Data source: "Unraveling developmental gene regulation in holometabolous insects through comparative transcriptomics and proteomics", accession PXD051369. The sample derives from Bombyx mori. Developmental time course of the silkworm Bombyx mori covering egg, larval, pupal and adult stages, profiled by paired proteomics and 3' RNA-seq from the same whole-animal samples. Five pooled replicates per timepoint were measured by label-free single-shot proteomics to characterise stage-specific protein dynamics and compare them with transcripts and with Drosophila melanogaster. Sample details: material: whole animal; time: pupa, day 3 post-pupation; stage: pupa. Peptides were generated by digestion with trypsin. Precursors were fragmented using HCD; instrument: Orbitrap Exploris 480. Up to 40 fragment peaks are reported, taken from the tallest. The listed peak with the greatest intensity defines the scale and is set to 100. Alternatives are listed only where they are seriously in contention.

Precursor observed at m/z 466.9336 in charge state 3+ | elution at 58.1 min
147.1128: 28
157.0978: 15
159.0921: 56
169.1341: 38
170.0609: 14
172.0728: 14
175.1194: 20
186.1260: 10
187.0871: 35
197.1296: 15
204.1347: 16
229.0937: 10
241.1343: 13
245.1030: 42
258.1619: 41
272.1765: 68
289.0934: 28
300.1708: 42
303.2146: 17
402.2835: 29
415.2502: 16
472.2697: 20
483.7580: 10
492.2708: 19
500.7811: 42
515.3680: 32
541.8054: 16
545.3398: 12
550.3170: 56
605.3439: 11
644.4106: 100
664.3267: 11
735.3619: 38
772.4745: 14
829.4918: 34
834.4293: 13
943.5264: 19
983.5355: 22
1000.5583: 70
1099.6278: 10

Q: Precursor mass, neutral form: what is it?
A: 1397.779 Da = 3 × (m/z − 1.00728).

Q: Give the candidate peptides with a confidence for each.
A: LWVGNGQEIVRK
Match probability: 99%

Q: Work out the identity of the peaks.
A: 644.4106 y(5) | 1000.5583 y(9) | 272.1765 a(2) | 159.0921 imm W | 550.3170 y(10)++ | 300.1708 b(2) | 500.7811 y(9)++ | 829.4918 y(7) | 515.3680 y(4) | 402.2835 y(3) | 147.1128 y(1) | 983.5355 y(9)-NH3 | 472.2697 y(8)++ | 492.2708 y(9)-NH3++ | 943.5264 y(8) | 303.2146 y(2) | 541.8054 y(10)-NH3++ | 415.2502 y(7)++ | 157.0978 int(VG) | 772.4745 y(6) | 172.0728 int(GN) | 229.0937 int(GNG) | 1099.6278 y(10)

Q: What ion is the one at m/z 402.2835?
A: m/z 402.2835 is identified as y(3), representing the last 3 residues (VRK), charge 1+.

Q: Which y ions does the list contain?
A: y1, y2, y3, y4, y5, y6, y7, y8, y9 and y10.